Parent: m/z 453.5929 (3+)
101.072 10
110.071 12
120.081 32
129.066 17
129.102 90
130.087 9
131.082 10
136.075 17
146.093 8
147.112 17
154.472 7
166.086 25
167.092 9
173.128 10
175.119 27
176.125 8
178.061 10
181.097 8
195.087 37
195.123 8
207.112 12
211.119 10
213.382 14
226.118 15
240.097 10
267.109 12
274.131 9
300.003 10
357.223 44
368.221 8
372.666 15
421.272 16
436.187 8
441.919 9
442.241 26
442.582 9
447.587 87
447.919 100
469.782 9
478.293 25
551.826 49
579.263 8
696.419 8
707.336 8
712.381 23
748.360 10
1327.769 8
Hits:
1) QQFNKPSVVRR - 0.99
PTMs: none; Chemical formula: C59H99N21O16; Theoretical neutral mass: 1357.7579 Da; Explained intensity: 46%; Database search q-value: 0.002; Precursor neutral mass: 1357.757 Da; Stretches of unproven order: P6-R10
What each peak is:
101.072 10 a1
110.071 12 ?
120.081 32 imm(F)
129.066 17 ?
129.102 90 ?
130.087 9 ?
131.082 10 ?
136.075 17 ?
146.093 8 ?
147.112 17 ?
154.472 7 ?
166.086 25 ?
167.092 9 ?
173.128 10 ?
175.119 27 y1
176.125 8 ?
178.061 10 ?
181.097 8 ?
195.087 37 ?
195.123 8 ?
207.112 12 ?
211.119 10 ?
213.382 14 ?
226.118 15 ?
240.097 10 b2-NH3
267.109 12 ?
274.131 9 ?
300.003 10 ?
357.223 44 y6^2+
368.221 8 y9^3+
372.666 15 ?
421.272 16 y7^2+
436.187 8 ?
441.919 9 ?
442.241 26 ?
442.582 9 ?
447.587 87 precursor-H2O^3+
447.919 100 precursor-NH3^3+
469.782 9 y8-NH3^2+
478.293 25 y8^2+
551.826 49 y9^2+
579.263 8 ?
696.419 8 y6-NH3
707.336 8 ?
712.381 23 ?
748.360 10 ?
1327.769 8 ?

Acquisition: The sample analysed here came from Maribacter sp. MAR_2009_72. Recorded for this sample: strain: MAR_2009_72 (DSM 29384); material: cells; medium: HaHa_100V with 0.3 g/L casamino acids; treatment: galactose; dose: 2 g/L; time: harvest at OD600 0.25. The peptides come from proteins digested with trypsin. Setup: Q Exactive HF, HCD.